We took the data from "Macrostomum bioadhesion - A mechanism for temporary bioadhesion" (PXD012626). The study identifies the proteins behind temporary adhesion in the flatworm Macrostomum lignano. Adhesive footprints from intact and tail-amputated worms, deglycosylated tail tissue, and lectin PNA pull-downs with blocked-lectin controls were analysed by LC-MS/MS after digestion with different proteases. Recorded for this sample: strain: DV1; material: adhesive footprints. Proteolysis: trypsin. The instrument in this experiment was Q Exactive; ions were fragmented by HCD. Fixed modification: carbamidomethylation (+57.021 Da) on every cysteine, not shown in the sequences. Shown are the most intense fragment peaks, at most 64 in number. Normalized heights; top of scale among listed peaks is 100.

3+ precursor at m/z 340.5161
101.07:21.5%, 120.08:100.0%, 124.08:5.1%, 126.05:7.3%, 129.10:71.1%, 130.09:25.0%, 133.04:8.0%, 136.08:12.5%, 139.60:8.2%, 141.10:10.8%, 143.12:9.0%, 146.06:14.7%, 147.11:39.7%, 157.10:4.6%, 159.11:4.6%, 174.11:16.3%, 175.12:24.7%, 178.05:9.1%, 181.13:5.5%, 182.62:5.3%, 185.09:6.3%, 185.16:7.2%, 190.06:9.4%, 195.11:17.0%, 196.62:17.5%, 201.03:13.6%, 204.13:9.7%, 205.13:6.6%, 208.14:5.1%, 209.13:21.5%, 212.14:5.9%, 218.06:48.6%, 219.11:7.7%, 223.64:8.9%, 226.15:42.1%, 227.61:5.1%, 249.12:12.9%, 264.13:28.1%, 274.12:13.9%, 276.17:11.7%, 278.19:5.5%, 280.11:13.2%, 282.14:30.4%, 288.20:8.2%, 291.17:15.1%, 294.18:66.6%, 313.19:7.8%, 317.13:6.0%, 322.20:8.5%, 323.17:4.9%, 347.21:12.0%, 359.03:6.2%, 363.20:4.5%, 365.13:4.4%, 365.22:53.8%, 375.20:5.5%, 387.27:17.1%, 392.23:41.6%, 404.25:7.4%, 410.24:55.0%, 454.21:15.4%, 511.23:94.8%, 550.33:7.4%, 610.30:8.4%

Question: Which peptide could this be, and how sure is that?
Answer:
  KPPSVGCFK (confidence 99%)

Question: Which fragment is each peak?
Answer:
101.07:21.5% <n/a>, 120.08:100.0% <imm. F>, 124.08:5.1% <n/a>, 126.05:7.3% <n/a>, 129.10:71.1% <y1-18>, 130.09:25.0% <y1-17>, 133.04:8.0% <imm. C(cam)>, 136.08:12.5% <n/a>, 139.60:8.2% <n/a>, 141.10:10.8% <n/a>, 143.12:9.0% <n/a>, 146.06:14.7% <n/a>, 147.11:39.7% <y1>, 157.10:4.6% <internal VG>, 159.11:4.6% <n/a>, 174.11:16.3% <n/a>, 175.12:24.7% <n/a>, 178.05:9.1% <n/a>, 181.13:5.5% <n/a>, 182.62:5.3% <n/a>, 185.09:6.3% <internal PS>, 185.16:7.2% <n/a>, 190.06:9.4% <internal GC-28>, 195.11:17.0% <internal PP>, 196.62:17.5% <b4-18^2>, 201.03:13.6% <n/a>, 204.13:9.7% <n/a>, 205.13:6.6% <n/a>, 208.14:5.1% <b2-18>, 209.13:21.5% <b2-17>, 212.14:5.9% <n/a>, 218.06:48.6% <internal GC>, 219.11:7.7% <n/a>, 223.64:8.9% <n/a>, 226.15:42.1% <b2>, 227.61:5.1% <y3^2>, 249.12:12.9% <n/a>, 264.13:28.1% <internal PPS-18>, 274.12:13.9% <n/a>, 276.17:11.7% <y2-18>, 278.19:5.5% <n/a>, 280.11:13.2% <n/a>, 282.14:30.4% <internal PPS>, 288.20:8.2% <n/a>, 291.17:15.1% <n/a>, 294.18:66.6% <y2>, 313.19:7.8% <n/a>, 317.13:6.0% <internal VGC>, 322.20:8.5% <n/a>, 323.17:4.9% <n/a>, 347.21:12.0% <n/a>, 359.03:6.2% <n/a>, 363.20:4.5% <n/a>, 365.13:4.4% <internal GCF>, 365.22:53.8% <n/a>, 375.20:5.5% <n/a>, 387.27:17.1% <n/a>, 392.23:41.6% <b4-18>, 404.25:7.4% <n/a>, 410.24:55.0% <b4>, 454.21:15.4% <y3>, 511.23:94.8% <y4>, 550.33:7.4% <n/a>, 610.30:8.4% <y5>

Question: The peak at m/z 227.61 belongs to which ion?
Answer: m/z 227.61 corresponds to y3^2, i.e. the last 3 residues (CFK), charge 2+.